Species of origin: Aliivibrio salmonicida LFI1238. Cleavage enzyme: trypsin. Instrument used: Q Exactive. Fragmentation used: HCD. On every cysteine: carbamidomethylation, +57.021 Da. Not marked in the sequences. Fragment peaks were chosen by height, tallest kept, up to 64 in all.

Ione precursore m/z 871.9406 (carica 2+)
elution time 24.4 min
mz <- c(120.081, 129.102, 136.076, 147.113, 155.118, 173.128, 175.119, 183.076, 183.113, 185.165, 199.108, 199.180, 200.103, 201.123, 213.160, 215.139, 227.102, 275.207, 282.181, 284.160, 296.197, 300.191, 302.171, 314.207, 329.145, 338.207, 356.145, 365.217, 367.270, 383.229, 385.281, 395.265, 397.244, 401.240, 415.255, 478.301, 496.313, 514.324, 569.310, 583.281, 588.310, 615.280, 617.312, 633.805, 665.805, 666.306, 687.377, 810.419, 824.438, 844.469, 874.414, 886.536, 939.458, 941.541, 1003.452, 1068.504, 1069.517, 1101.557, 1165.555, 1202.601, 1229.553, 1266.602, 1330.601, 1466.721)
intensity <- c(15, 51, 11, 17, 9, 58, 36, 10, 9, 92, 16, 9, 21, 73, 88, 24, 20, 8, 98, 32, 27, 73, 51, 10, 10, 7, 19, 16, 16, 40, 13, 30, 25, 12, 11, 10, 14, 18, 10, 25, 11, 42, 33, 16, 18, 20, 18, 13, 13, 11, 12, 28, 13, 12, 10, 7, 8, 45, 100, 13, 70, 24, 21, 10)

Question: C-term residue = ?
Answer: Lysine [K].

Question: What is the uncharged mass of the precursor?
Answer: Neutral mass: 1741.867 Da; formula: (m/z − 1.00728) × 2.

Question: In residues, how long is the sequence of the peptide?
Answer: It has 15 residues.

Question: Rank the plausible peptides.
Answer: VLSITPEESAM[Oxidation]FM[Oxidation]KK [99%]

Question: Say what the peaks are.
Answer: 120.081 Imm-F, 129.102 y1-H2O, 147.113 y1, 185.165 a2, 213.160 b2, 275.207 y2, 282.181 b3-H2O, 284.160 int(SIT-H2O), 296.197 int(LSI-H2O), 300.191 b3, 302.171 int(SIT), 314.207 int(LSI), 356.145 int(PEE), 395.265 b4-H2O, 415.255 int(LSIT), 496.313 b5-H2O, 514.324 b5, 569.310 y4, 583.281 y10-CH4SO++, 615.280 y10++, 633.805 y11-CH4SO++, 665.805 y11++, 666.306 y11++ isotope, 810.419 y7-CH4SO, 874.414 y7, 939.458 y8-CH4SO, 1003.452 y8, 1068.504 y9-CH4SO, 1069.517 y9-CH4SO isotope, 1165.555 y10-CH4SO, 1229.553 y10, 1266.602 y11-CH4SO, 1330.601 y11, 1466.721 y13-CH4SO

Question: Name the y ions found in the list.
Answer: y1, y2, y4, y7, y8, y10 and y11.

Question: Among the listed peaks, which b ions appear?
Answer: b2, b3 and b5.

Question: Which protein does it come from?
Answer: Immunogenic protein (VSAL_I1229, B6EJP9), residues 206 to 220.

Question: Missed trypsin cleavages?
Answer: The chain stayed uncut after K14, which makes 1.